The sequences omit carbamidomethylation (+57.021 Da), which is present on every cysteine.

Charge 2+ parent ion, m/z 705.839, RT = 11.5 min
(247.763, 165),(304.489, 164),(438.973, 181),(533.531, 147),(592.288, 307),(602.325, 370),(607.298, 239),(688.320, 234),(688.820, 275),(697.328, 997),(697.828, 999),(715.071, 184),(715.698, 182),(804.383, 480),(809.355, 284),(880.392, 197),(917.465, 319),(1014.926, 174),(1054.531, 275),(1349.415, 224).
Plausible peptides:
1) NQNHLSDAQVER | 90%
Modified residues: none; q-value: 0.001
Fragment annotation: 602.325 y5; 607.298 b5; 697.328 p-17^2+; 697.828 p-17^2+ iso1; 804.383 y7; 809.355 b7; 880.392 b8; 917.465 y8; 1054.531 y9

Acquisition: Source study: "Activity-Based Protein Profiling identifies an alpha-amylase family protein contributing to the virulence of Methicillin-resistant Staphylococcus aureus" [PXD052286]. The sample was sourced from Staphylococcus aureus. Sample conditions: strain: USA300 JE2; material: cells; medium: tryptic soy agar with 100 mM MgCl2; time: 24 h growth; extract: streptavidin enrichment of probe-labelled proteins. Proteolytic enzyme: trypsin. The instrument in this experiment was LTQ Orbitrap; ions were fragmented by CID.